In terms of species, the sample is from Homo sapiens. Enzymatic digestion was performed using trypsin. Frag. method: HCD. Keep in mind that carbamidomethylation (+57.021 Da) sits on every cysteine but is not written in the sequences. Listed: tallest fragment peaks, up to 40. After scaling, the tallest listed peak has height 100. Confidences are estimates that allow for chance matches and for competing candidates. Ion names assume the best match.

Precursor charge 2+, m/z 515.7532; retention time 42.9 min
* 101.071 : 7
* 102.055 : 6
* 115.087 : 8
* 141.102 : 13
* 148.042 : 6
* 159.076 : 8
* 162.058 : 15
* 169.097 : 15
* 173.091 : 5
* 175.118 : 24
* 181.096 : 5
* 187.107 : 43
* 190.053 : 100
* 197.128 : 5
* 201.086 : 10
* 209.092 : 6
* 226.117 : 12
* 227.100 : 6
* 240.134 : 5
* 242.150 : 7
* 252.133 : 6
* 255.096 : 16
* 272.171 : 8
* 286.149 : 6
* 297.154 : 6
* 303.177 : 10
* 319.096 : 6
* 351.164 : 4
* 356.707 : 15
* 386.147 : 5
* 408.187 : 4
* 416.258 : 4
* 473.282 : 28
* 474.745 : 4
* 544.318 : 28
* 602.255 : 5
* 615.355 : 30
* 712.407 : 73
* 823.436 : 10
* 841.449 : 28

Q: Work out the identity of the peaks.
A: 101.071 is Q immonium, 102.055 is E immonium, 141.102 is internal-PA-CO, 162.058 is a1+, 169.097 is internal-PA, 175.118 is y1+, 190.053 is b1+, 209.092 is internal-EP-H2O, 227.100 is internal-EP, 240.134 is internal-PAA, 242.150 is internal-IQ, 255.096 is b2-CH4SO+, 286.149 is y2-NH3+, 297.154 is internal-PAAG, 303.177 is y2+, 319.096 is b2+, 356.707 is y7++, 416.258 is y3+, 473.282 is y4+, 544.318 is y5+, 615.355 is y6+, 712.407 is y7+, 823.436 is y8-H2O+, 841.449 is y8+

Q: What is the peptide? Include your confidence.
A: (+42.01)-M(+15.99)EPAAGIQR [0.99]

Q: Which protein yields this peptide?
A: Transmembrane protein 163 (TMEM163, Q8TC26), residues 1 to 9.

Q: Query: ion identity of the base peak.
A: The ion b1+ accounts for m/z 190.053: the first residue (M), charge 1+.

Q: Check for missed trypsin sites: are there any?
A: Missed cleavages: none.